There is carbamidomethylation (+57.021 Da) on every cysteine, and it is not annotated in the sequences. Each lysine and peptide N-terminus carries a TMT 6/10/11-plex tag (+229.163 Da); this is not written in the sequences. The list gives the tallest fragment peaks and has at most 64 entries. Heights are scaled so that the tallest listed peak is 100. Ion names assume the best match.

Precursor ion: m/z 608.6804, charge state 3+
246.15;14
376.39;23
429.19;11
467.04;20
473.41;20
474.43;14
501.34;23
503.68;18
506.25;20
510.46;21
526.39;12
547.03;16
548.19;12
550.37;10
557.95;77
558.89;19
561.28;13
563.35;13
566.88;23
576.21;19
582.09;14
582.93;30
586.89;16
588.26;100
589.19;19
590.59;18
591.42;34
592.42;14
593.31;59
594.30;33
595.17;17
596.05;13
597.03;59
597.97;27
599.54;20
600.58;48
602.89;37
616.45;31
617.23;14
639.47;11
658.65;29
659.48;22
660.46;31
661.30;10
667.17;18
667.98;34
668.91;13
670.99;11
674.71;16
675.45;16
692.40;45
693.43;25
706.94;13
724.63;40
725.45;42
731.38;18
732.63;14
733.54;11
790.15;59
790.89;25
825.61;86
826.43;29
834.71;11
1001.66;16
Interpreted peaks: b15++ = 825.61, b10-H2O++ = 557.95, b14++ = 790.15, y5+ = 593.31, y6+ = 692.40, y15++ = 724.63, p-H2O+++ = 602.89, b11++ = 616.45, y6+ iso1 = 693.43, b10++ = 566.88, b9++ = 510.46, y4+ = 506.25, b5+ = 731.38, y10++ = 503.68, y2+ = 246.15, b3+ = 561.28
Likeliest peptide: FALGLSGGSLVSM(+15.99)LAR [99%]
Molecular formula: C78[13C]4H139N20[15N]O23S | Mass error: +0.9 ppm | Bond coverage: 10 of 15 | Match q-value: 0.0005 | Protein match: 6-phosphogluconolactonase (PGLS, O95336) | Location: 41-56 | Observed mass: 1823.019 Da

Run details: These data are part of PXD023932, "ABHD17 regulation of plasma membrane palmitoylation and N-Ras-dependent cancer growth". The sample under study is from Homo sapiens. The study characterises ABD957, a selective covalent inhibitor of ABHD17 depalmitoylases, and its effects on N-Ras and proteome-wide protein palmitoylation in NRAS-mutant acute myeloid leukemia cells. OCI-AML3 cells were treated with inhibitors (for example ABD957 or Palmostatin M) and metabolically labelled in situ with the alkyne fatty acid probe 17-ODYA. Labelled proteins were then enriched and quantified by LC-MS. The sample: strain: OCI-AML3; material: cells. Proteolysis: trypsin. Acquired with CID fragmentation. The fragment scans are low resolution (about ±0.5 m/z).